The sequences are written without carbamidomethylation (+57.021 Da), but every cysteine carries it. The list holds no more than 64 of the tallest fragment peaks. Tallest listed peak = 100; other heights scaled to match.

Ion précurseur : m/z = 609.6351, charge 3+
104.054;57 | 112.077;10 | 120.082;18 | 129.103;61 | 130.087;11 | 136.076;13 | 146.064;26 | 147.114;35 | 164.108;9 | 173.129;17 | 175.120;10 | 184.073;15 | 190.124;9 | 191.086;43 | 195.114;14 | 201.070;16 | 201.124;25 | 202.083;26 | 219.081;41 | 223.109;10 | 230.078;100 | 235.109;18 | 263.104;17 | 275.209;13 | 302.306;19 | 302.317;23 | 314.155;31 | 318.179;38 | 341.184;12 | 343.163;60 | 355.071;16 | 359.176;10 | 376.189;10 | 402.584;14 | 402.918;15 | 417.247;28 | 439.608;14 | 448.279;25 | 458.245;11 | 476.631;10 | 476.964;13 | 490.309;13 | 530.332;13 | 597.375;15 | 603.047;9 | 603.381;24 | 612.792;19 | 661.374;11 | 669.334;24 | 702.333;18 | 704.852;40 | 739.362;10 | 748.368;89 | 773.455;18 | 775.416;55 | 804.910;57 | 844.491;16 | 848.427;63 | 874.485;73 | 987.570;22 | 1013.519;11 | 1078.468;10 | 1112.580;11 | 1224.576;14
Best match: MSLSALSEMARDEMKK [99%]
Elemental formula: C74H131N21O26S3; Calculated monoisotopic mass: 1825.8736 Da; Precursor mass error: +5.4 ppm; Matched intensity: 40%; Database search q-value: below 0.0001; Protein match: NACHT, LRR and PYD domains-containing protein 5 (NLRP5, Q647I9); Location: 82-97; Residues the ladder does not order: S7-M14
Annotated peaks: y13 2+ 748.368 | y15 2+ 848.427 | y1-H2O 129.103 | y14 2+ 804.910 | imm M 104.054 | a2 191.086 | b2 219.081 | y12 2+ 704.852 | y1 147.114 | b3-H2O 314.155 | y11 2+ 669.334 | y10 2+ 612.792 | b2-H2O 201.070 | y10 1224.576 | y3-NH3 2+ 195.114 | y2 275.209 | y1-NH3 130.087 | y13-H2O 2+ 739.362

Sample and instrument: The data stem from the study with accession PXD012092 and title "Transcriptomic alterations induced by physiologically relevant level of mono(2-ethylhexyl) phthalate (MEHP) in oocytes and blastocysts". Source organism: Bos taurus. Conditions of this sample: material: in vitro matured oocytes (pool of 200). enzyme=trypsin. Measurements were performed with Q Exactive as the instrument.